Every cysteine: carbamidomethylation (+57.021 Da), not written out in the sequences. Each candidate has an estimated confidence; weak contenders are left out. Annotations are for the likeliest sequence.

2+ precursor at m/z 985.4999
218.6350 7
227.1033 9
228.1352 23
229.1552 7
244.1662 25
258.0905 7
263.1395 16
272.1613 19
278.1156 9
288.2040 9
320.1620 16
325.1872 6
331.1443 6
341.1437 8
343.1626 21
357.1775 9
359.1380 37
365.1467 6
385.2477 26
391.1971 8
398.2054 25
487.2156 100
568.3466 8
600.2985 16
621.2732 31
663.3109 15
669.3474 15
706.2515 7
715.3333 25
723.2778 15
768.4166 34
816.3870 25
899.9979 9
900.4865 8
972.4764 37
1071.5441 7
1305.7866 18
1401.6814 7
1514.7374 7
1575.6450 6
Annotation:
343.1626,b3
715.3333,y6
816.3870,y7
972.4764,y9
1071.5441,y10
1401.6814,y13
1514.7374,y14
Peptide call: VNEILDTNVGVTPAENER - 90%
Modifications: none; Elemental formula: C82H136N24O32; Monoisotopic mass: 1968.9752 Da; Precursor mass error: +5.1 ppm; Matched intensity: 19%; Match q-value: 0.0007; From protein: Uncharacterized protein (NEMVEDRAFT_v1g119814, A7SIM9); Taxon: Nematostella vectensis; Order not shown by the fragments: V1-E3, D6-N8, G10-V11, P13-R18

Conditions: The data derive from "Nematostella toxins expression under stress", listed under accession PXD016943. The sample derives from Nematostella vectensis. The sample: material: whole polyps (3 females pooled); strain: North Carolina population; treatment: control (20 °C, normal conditions). Protease used: trypsin. Instrument and fragmentation method: Q Exactive, HCD.